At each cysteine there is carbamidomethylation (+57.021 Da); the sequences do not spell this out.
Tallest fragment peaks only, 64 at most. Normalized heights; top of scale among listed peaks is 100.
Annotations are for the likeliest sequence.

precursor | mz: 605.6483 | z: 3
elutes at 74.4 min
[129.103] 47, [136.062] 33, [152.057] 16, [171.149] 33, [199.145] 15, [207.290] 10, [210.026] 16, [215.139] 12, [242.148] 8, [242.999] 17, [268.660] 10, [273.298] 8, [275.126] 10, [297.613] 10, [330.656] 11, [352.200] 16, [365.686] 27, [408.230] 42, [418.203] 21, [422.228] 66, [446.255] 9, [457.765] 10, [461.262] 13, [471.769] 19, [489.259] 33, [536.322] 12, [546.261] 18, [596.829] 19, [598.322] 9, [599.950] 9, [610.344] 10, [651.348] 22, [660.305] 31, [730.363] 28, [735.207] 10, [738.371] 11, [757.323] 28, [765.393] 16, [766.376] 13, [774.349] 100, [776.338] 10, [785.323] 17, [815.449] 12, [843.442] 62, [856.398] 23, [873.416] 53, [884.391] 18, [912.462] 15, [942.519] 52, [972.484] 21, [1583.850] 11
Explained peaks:
- 774.349: y6+
- 422.228: b8++
- 843.442: b8+
- 873.416: y7+
- 942.519: b9+
- 171.149: int(VV-CO)
- 489.259: b4+
- 660.305: y5+
- 730.363: b7+
- 757.323: y6-NH3+
- 365.686: b7++
- 856.398: y7-NH3+
- 418.203: y3+
- 972.484: y8+
- 471.769: b9++
- 546.261: y4+
- 352.200: b3+
- 199.145: int(VV)
- 461.262: a4+
- 215.139: b2+
- 815.449: a8+
- 330.656: y5++
- 275.126: int(HH)
Match: ITHHPSGIVVNNQNER
Conf.: 99%
Chemical formula: C76H123N27O25
Monoisotopic mass: 1813.9183 Da
Mass error: +2.6 ppm
Matched intensity: 62%
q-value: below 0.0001
Source protein: Peptide chain release factor 2 (prfB, Q99VM1)
Residues: 263-278

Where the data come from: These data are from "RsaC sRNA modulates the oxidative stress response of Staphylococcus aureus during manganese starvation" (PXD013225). Sample: Staphylococcus aureus. Conditions of this sample: material: cytoplasmic proteins; method: label-free nanoLC-MS/MS. The digesting enzyme was trypsin.